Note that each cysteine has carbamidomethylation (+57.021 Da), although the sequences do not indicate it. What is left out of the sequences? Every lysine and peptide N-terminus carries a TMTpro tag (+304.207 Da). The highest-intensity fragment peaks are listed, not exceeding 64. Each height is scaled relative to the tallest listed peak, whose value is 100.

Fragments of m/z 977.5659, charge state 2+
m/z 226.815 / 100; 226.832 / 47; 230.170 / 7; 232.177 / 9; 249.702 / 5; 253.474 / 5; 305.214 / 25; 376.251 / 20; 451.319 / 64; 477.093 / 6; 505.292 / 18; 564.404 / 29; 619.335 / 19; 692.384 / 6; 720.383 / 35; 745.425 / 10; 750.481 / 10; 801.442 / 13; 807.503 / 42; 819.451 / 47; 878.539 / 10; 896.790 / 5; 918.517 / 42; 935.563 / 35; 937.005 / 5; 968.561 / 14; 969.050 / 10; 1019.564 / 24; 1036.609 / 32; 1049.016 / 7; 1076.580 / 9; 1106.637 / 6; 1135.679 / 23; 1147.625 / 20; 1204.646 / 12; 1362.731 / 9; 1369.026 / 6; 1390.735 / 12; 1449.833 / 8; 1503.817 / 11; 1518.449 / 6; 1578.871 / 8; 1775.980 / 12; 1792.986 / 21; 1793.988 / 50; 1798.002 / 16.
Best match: AENTVVTGAGWLK - high
Elemental formula: C76[13C]14H146N18[15N]4O25
Precursor error: -0.4 ppm
Explained intensity: 65%
Backbone bonds with an ion: 12 of 12
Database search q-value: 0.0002
Measured neutral mass: 1953.117 Da
Fragment annotation:
y1 451.319
b5 819.451
b6 918.517
y4 807.503
y6 935.563
b4 720.383
y7 1036.609
y2 564.404
intact tag 305.214
b7 1019.564
y8 1135.679
b9 1147.625
b1 376.251
b3 619.335
b2 505.292
precursor-H2O++ 968.561
b5-H2O 801.442
b11 1390.735
b10 1204.646
b12 1503.817
y3 750.481
y5 878.539
precursor-NH3++ 969.050
b8 1076.580
a11 1362.731
y12 1578.871
y11 1449.833
a4 692.384

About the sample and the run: Protein cleavage by trypsin. The instrument used was Orbitrap Fusion Lumos.